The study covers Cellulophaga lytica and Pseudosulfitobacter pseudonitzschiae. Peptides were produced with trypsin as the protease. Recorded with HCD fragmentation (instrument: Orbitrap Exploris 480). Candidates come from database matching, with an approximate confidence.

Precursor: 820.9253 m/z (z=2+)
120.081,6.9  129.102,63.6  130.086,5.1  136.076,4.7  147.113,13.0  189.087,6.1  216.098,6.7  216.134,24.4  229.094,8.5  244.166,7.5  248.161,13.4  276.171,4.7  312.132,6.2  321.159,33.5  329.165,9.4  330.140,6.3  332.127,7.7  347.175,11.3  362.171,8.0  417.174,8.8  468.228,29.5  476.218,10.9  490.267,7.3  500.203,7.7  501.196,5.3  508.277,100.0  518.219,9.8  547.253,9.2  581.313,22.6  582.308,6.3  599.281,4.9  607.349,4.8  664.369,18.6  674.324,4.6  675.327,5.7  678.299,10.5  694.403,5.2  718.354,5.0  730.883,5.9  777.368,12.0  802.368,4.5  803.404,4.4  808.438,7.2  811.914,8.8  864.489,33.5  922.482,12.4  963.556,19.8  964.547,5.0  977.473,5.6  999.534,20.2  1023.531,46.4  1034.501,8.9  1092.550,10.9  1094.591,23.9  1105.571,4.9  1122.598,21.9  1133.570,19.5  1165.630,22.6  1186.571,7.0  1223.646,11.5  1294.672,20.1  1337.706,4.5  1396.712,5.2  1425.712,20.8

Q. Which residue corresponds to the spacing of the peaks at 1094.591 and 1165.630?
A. Measured gap 71.039 versus residue mass 71.037: a match to alanine (A).

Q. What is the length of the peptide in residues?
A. 15 residues long.

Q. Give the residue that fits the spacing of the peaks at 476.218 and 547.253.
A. Observed difference: 71.035. Matching residue: alanine (A). Residue mass: 71.037.

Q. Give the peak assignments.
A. y1-H2O at 129.102, y1-NH3 at 130.086, immonium Y at 136.076, y1 at 147.113, b2 at 216.134, y2 at 248.161, b3-H2O at 329.165, MEA internal at 332.127, b3 at 347.175, PYT internal at 362.171, b4 at 476.218, y4-H2O at 490.267, y4 at 508.277, b5 at 547.253, y5 at 607.349, y6 at 664.369, b6 at 678.299, b7 at 777.368, prec-H2O++ at 811.914, y8 at 864.489, y9 at 963.556, b9 at 977.473, b10 at 1034.501, y10 at 1094.591, a11 at 1105.571, b11 at 1133.570, y11 at 1165.630, y12 at 1294.672, y13 at 1425.712

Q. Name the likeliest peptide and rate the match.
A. SKMEAMVSLGVPYTK
P(correct): 99%
Could also be: nothing close

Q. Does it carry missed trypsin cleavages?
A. Yes; the enzyme missed 1, after K2.

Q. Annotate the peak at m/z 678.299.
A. m/z 678.299: b6, the first 6 residues (SKMEAM), charge 1+.

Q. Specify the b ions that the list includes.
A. b2, b3, b4, b5, b6, b7, b9, b10 and b11.